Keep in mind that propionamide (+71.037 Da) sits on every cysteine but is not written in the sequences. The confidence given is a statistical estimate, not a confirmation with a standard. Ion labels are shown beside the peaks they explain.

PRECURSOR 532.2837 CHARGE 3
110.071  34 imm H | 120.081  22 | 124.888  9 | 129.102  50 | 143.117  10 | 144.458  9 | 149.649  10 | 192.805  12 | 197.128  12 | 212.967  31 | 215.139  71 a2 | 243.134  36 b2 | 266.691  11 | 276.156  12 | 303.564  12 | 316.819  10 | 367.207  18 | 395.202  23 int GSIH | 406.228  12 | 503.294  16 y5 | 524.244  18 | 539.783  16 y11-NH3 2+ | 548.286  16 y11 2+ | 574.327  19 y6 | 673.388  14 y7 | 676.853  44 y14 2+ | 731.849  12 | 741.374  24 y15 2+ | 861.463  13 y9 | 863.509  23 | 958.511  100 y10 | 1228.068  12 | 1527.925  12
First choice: LEGSIHPGMVAGLASR [secure, 99%]
Mods: none | Matched intensity: 57% | Backbone bonds with an ion: 8 of 15 | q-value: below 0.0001 | Protein match: BH3-interacting domain death agonist (BID, F6QP63) | Location: 127-142 | Protein's organism: Bos taurus

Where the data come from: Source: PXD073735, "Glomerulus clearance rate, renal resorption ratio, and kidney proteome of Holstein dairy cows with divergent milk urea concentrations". organism=Bos taurus. Recorded for this sample: strain: German Holstein; material: kidney cortex and medulla; medium: total mixed ration, 15% crude protein. Enzyme used for proteolysis: trypsin. Mass spectrometer: Q Exactive HF.